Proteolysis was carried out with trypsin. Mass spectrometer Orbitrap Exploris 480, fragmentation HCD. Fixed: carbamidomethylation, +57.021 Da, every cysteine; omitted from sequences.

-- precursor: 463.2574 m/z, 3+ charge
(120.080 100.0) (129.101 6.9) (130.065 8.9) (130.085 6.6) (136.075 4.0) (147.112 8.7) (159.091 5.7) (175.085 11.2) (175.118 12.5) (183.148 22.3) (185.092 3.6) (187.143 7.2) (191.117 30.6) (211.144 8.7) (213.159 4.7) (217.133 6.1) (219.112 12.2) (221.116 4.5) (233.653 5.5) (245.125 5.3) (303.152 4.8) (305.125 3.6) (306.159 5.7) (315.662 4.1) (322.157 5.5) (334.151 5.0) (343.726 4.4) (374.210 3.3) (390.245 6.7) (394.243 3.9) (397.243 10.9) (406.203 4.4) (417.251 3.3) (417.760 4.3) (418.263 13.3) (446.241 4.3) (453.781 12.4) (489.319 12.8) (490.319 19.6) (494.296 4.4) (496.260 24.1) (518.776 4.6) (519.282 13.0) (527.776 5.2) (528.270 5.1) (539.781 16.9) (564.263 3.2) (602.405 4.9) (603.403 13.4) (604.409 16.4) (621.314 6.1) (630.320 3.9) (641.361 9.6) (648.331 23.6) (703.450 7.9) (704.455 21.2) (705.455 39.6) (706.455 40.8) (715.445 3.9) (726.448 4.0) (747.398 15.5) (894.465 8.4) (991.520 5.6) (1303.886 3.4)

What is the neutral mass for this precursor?
1386.750 Da, from (m/z − 1.00728) × 3.

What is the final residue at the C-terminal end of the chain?
Arginine, symbol R.

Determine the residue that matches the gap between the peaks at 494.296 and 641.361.
Taking the difference yields 147.065, in agreement with phenylalanine (F), residue mass 147.068.

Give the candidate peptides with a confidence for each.
PLVSPFVEESKR
Est. probability: 99%

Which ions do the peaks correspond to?
y1 at 175.118 | y3 at 390.245 | y4 at 519.282 | y5 at 648.331 | y6 at 747.398 | y7 at 894.465 | y8 at 991.520 | y8++ at 496.260 | y9++ at 539.781 | b2 at 211.144 | b4 at 397.243 | b5 at 494.296 | b6 at 641.361 | y5-H2O at 630.320 | y5-H2O++ at 315.662 | a2 at 183.148 | int SP at 185.092 | int LV at 213.159 | int PF-CO at 217.133 | int PF at 245.125 | immonium F at 120.080

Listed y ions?
y1, y3, y4, y5, y6, y7, y8 and y9.